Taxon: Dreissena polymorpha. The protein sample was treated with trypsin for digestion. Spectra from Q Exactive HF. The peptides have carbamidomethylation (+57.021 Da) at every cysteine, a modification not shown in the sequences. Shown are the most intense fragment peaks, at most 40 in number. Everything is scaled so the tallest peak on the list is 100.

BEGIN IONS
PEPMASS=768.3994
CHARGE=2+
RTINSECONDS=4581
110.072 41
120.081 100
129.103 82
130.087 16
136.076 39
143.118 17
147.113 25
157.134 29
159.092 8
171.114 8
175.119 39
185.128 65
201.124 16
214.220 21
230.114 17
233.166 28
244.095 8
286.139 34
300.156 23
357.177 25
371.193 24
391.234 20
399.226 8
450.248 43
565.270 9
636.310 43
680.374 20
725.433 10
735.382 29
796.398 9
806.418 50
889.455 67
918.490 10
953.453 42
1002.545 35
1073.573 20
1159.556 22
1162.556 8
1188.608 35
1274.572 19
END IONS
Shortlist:
1) IAVDAIM(+15.99)AVADFQR | 0.99
Modified residues: oxidation on M7; Precursor error: +1.9 ppm; Bond coverage: 9 of 13; Protein's organism: Dreissena polymorpha; Neutral mass: 1534.784 Da
Interpreted peaks:
ion	m/z
y1	175.119
y3	450.248
y4	565.270
y5	636.310
y6	735.382
y7	806.418
y8	953.453
b2	185.128
b4	399.226
y8-CH4SO	889.455
y9-CH4SO	1002.545
y10-CH4SO	1073.573
y11-CH4SO	1188.608
a2	157.134
AVD internal	286.139
DAI internal	300.156
AVDA internal	357.177
imm. F	120.081